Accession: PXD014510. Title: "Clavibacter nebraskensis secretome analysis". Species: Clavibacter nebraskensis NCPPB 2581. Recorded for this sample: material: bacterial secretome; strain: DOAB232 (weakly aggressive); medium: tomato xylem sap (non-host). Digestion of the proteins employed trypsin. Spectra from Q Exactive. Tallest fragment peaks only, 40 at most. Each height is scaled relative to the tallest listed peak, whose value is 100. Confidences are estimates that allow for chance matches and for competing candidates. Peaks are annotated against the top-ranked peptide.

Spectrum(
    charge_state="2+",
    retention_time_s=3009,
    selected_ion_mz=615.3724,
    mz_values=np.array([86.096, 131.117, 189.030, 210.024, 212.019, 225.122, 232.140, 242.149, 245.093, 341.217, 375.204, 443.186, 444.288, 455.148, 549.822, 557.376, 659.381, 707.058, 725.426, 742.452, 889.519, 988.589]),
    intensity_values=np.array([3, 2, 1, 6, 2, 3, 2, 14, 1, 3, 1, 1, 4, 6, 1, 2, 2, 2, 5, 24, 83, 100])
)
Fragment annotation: 232.140 y(2) | 444.288 y(4) | 557.376 y(5) | 742.452 y(7) | 889.519 y(8) | 988.589 y(9) | 242.149 b(2) | 341.217 b(3) | 725.426 y(7)-NH3 | 225.122 b(2)-NH3 | 375.204 int. QVF | 86.096 Imm-L/I
Sequences that fit:
#1 IQVFQGIVIGR (99%)
Mods: none | Error: +0.9 ppm | Protein's organism: Clavibacter nebraskensis | Observed mass: 1228.730 Da | Stretches of unproven order: I1-Q2, Q5-G6, V8-I9, G10-R11